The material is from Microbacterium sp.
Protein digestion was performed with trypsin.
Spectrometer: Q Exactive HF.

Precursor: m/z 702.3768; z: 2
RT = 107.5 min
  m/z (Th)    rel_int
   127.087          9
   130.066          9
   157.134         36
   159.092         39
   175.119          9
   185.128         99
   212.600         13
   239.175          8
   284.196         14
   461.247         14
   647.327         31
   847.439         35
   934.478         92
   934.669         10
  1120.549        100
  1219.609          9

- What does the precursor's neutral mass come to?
  1402.739 Da, the result of (m/z minus 1.00728) times 2.

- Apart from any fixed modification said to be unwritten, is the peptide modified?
  No modification to report.

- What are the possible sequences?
  1) ALVWSSLWNATR, 99%

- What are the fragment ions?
  157.134 = a2+; 159.092 = W immonium; 175.119 = y1+; 185.128 = b2+; 284.196 = b3+; 461.247 = y4+; 647.327 = y5+; 847.439 = y7+; 934.478 = y8+; 1120.549 = y9+; 1219.609 = y10+

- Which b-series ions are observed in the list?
  b2 and b3.

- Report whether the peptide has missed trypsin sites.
  Count: 0.

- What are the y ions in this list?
  y1, y4, y5, y7, y8, y9 and y10.

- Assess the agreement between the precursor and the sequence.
  A theoretical m/z of 702.3751 puts the error at +2.4 ppm.